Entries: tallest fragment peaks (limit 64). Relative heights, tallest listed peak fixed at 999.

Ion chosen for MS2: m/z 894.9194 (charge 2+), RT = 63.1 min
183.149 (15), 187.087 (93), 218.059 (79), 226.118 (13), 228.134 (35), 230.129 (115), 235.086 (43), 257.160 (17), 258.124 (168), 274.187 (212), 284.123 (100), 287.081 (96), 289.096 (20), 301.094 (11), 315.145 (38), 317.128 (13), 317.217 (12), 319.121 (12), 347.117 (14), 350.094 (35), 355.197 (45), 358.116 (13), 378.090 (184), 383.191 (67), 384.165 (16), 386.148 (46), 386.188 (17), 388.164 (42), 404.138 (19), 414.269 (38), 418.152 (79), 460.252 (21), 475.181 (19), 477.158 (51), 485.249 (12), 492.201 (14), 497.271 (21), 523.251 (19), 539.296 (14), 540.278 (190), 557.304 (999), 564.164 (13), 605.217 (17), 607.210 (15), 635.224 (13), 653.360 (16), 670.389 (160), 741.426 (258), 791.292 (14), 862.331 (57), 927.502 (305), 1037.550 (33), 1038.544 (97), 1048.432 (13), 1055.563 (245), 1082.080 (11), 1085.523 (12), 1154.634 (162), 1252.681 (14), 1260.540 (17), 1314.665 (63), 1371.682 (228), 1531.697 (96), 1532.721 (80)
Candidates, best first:
  AWC[Carbamidomethyl]GC[Carbamidomethyl]VQWAIPGEVR (firm)
PTMs: carbamidomethylation on C3 and carbamidomethylation on C5
Chemical formula: C79H117N23O21S2
Monoisotopic mass: 1787.8236 Da
Precursor mass error: +0.4 ppm
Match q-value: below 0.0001
Observed mass: 1787.824 Da
Order not fixed by the main ion series: A1-W2, G12-E13, V14-R15
Peak identities:
218.059 → int C[Carbamidomethyl]G
228.134 → int VQ
230.129 → a2
257.160 → y2-NH3
258.124 → b2
274.187 → y2
284.123 → int PGE
315.145 → int QW
317.128 → int GC[Carbamidomethyl]V
319.121 → int WC[Carbamidomethyl]-CO
347.117 → int WC[Carbamidomethyl]
378.090 → int C[Carbamidomethyl]GC[Carbamidomethyl]
383.191 → int PGEV
388.164 → int C[Carbamidomethyl]VQ
404.138 → int WC[Carbamidomethyl]G
418.152 → b3
460.252 → y4
475.181 → b4
477.158 → int C[Carbamidomethyl]GC[Carbamidomethyl]V
485.249 → int VQWA
539.296 → y5-H2O
540.278 → y5-NH3
557.304 → y5
653.360 → y6-NH3
670.389 → y6
741.426 → y7
862.331 → b7
927.502 → y8
1037.550 → y9-H2O
1038.544 → y9-NH3
1055.563 → y9
1154.634 → y10
1314.665 → y11
1371.682 → y12
1531.697 → y13

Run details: Sample organism: Leishmania mexicana MHOM/GT/2001/U1103. Sample conditions: strain: MHOM/GT/2001/U1103 Cas9 T7; material: flagellar skeletons (axonemes) of promastigotes; genotype: parental (Cas9 T7); extract: detergent- and salt-insoluble flagellar skeleton fraction. Digestion was done with trypsin. For these measurements the instrument was Q Exactive and fragmentation was done by HCD.